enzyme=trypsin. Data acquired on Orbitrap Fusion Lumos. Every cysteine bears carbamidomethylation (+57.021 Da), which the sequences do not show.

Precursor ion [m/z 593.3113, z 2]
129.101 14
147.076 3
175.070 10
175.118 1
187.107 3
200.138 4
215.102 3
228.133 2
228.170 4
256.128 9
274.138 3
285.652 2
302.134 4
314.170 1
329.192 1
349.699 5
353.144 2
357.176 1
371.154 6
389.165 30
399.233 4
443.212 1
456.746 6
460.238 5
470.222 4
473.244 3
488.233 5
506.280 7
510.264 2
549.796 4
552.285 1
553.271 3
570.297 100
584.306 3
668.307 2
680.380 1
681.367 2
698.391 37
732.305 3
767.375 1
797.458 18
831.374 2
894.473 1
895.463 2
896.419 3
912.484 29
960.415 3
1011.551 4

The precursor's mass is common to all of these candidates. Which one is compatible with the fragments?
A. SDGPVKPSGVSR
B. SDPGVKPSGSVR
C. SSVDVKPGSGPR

Candidate C, SSVDVKPGSGPR.

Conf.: confident, 99%
Identified fragments:
- a2, 147.076
- b2, 175.070
- y1, 175.118
- internal-SV, 187.107
- internal-VD, 215.102
- internal-VK, 228.170
- b3-H2O, 256.128
- b3, 274.138
- y6++, 285.652
- internal-SVD, 302.134
- internal-VDV, 314.170
- y3, 329.192
- y7++, 349.699
- b4-H2O, 371.154
- b4, 389.165
- y8++, 399.233
- y9++, 456.746
- a5, 460.238
- b5-H2O, 470.222
- y5, 473.244
- b5, 488.233
- y10++, 506.280
- y11++, 549.796
- y6-H2O, 552.285
- y6-NH3, 553.271
- y6, 570.297
- prec-H2O++, 584.306
- y7-H2O, 680.380
- y7-NH3, 681.367
- y7, 698.391
- y8, 797.458
- y9-H2O, 894.473
- y9-NH3, 895.463
- y9, 912.484
- y10, 1011.551
Probable co-eluting peptide: NIEVSGEM(+15.99)HR, charge 2, m/z 594.27; its peaks: b2 228.133, b3 357.176, y6 732.305, y7 831.374, y8 960.415